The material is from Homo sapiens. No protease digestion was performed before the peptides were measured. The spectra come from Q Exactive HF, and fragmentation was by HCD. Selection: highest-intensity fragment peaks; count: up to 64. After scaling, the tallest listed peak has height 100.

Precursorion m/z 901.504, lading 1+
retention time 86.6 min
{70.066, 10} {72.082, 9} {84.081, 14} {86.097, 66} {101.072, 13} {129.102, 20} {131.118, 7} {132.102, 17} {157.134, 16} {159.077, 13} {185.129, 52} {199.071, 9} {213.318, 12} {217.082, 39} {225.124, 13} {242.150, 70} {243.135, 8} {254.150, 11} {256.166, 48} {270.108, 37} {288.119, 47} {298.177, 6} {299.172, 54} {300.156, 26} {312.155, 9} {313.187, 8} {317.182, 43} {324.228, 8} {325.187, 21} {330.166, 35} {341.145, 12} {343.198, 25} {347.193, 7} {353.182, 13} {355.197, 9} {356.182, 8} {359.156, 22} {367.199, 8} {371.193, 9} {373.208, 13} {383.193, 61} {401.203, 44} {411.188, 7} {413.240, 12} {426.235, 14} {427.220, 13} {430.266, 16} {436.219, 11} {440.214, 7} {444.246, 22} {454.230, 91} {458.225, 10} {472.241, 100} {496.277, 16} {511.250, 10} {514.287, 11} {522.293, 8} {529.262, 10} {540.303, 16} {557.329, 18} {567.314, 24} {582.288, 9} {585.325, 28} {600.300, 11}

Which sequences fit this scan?
DTLAAIQGL (strong, 85%); or something unlisted (very weak, 15%)

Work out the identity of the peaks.
132.10 y(1), 317.18 y(3), 430.27 y(4), 217.08 b(2), 330.17 b(3), 401.20 b(4), 472.24 b(5), 585.33 b(6), 299.17 y(3)-H2O, 413.24 y(4)-NH3, 383.19 b(4)-H2O, 454.23 b(5)-H2O, 567.31 b(6)-H2O, 373.21 a(4), 444.25 a(5), 557.33 a(6), 157.13 int LA-CO, 185.13 int LA, 242.15 int IQ, 256.17 int LAA, 313.19 int AIQ, 86.10 imm. L/I, 101.07 imm. Q

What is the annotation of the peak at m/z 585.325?
m/z 585.325: b(6), the first 6 residues (DTLAAI), charge 1+.

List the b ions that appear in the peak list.
b2, b3, b4, b5 and b6.

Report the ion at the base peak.
The signal at m/z 472.241 corresponds to b(5), namely the first 5 residues (DTLAA), charge 1+.

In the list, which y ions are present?
y1, y3 and y4.